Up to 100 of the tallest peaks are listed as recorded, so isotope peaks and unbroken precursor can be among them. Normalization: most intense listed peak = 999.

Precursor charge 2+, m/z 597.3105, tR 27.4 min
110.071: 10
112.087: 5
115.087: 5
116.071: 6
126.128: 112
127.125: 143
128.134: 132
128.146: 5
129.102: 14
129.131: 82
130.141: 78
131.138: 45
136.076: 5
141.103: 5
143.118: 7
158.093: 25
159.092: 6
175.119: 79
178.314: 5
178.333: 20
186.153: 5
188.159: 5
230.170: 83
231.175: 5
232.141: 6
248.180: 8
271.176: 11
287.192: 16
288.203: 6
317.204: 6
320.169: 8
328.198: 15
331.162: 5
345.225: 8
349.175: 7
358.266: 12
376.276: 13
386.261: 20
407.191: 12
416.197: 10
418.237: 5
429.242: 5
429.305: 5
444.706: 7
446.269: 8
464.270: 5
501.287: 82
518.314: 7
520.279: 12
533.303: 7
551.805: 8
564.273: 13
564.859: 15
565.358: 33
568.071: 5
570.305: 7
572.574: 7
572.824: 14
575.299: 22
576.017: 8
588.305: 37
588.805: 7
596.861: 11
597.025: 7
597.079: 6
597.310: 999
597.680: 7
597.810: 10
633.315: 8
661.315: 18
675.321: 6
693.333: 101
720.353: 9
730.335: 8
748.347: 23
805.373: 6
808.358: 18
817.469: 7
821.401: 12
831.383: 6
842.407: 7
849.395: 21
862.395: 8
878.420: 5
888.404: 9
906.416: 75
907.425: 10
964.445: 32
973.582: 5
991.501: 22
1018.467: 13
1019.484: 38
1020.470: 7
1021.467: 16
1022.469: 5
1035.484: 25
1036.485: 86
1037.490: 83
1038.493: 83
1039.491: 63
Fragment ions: Imm-R-NH3 = 112.087, tag reporter = 126.128, tag reporter = 127.125, tag reporter = 128.134, tag reporter = 129.131, tag reporter = 130.141, tag reporter = 131.138, y1-NH3 = 158.093, y1 = 175.119, whole tag = 230.170, whole tag isotope = 231.175, y2-NH3 = 271.176, b1 = 287.192, y2 = 288.203, y3-NH3 = 328.198, y3 = 345.225, a2 = 358.266, b2 = 386.261, y4-NH3 = 429.242, y4 = 446.269, b3 = 501.287, y5 = 533.303, precursor-H2O^2 = 588.305, precursor-H2O^2 isotope = 588.805, precursor^2 = 597.310, precursor^2 isotope = 597.810, b4 = 661.315, y6-H2O = 675.321, y6 = 693.333, a5 = 720.353, b5-H2O = 730.335, b5 = 748.347, y7 = 808.358, a6 = 821.401, b6-H2O = 831.383, b6 = 849.395, a7 = 878.420, b7-H2O = 888.404, b7 = 906.416, b7 isotope = 907.425
Leading candidate: [+229.1629]-GVDC[+57.0215]STGLR
Match confidence: 0.99
Modifications: a TMT 6/10/11-plex tag on the N-terminus and carbamidomethylation on C4; Chemical formula: C45[13C]4H85N14[15N]O17S; Taxon: Homo sapiens; Neutral mass: 1192.606 Da; Order not shown by the fragments: none

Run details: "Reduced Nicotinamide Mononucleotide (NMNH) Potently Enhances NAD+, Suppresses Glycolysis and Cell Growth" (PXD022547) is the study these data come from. Species of origin: Homo sapiens. Sample conditions: material: cultured cells. The enzyme used for digestion was trypsin. The measurements used Orbitrap Fusion Lumos as the mass spectrometer and HCD for fragmentation.